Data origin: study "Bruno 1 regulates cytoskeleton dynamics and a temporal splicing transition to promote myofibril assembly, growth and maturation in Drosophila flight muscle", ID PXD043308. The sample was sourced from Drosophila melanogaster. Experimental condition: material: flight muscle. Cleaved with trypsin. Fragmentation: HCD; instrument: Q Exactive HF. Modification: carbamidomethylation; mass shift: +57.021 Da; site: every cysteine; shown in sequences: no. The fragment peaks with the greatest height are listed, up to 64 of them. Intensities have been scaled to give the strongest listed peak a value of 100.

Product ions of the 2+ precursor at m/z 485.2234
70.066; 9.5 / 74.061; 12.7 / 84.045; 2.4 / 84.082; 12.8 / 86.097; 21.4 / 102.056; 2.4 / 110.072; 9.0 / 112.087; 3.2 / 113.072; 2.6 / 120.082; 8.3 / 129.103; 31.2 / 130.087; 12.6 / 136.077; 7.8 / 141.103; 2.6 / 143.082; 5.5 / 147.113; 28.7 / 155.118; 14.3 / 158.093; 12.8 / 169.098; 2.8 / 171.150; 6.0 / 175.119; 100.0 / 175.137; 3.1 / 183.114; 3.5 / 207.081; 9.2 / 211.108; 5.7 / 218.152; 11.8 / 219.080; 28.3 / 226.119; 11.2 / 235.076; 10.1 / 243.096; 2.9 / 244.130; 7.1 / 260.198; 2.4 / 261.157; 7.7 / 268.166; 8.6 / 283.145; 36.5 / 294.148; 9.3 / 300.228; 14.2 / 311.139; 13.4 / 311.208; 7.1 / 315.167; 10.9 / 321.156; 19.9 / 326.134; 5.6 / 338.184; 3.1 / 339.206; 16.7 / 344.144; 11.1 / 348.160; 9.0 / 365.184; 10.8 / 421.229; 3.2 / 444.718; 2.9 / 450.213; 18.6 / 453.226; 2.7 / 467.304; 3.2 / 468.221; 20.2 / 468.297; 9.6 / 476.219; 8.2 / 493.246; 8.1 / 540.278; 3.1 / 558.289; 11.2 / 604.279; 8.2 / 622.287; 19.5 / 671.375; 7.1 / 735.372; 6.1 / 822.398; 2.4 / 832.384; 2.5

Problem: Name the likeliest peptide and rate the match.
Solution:
- M(+15.99)SIEQAM(+15.99)K 99%

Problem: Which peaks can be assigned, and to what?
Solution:
y1-18 129.103
y1 147.113
imm. L/I 86.097
y5 622.287
imm. K-17 84.082
y1-17 130.087
y5-64 558.289
y3 365.184
b2 235.076
y2 294.148
a2 207.081
b3 348.160
y5-18 604.279
precursor-18^2 476.219
y4 493.246
y6-64 671.375
y6 735.372
precursor-64^2 453.226
imm. E 102.056
imm. E-18 84.045
y7 822.398

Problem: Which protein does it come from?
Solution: Fat body protein 2 (Fbp2, P54398), residues 69 to 76.